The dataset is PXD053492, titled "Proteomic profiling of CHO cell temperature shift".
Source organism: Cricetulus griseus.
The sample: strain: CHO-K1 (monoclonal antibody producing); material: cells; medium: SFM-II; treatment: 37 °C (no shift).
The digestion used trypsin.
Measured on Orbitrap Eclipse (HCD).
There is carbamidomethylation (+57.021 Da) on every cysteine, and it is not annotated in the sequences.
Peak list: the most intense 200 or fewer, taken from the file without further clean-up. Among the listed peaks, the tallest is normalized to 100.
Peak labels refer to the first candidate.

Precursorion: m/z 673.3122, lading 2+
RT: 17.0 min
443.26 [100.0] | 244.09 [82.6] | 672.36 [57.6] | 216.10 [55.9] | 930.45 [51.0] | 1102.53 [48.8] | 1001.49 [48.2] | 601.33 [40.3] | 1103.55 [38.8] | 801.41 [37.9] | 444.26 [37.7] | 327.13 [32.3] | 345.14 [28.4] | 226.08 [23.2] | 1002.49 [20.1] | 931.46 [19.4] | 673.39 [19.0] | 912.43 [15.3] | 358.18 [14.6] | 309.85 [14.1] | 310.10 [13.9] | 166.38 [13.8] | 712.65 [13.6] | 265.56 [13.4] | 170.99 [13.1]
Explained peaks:
y4: 443.26
y6: 601.33
y8: 801.41
y9: 930.45
y10: 1001.49
y11: 1102.53
b2: 244.09
b3: 345.14
b2-H2O: 226.08
b3-H2O: 327.13
a2: 216.10
y4 13C: 444.26
y9 13C: 931.46
y10 13C: 1002.49
Assignment: NETAEEAGTPQAK
Estimated probability: 0.99
Alternatives: nothing close
Mods: none
Chemical formula: C54H88N16O24
Theoretical neutral mass: 1344.6157 Da
Error: -4.4 ppm
Measured neutral mass: 1344.610 Da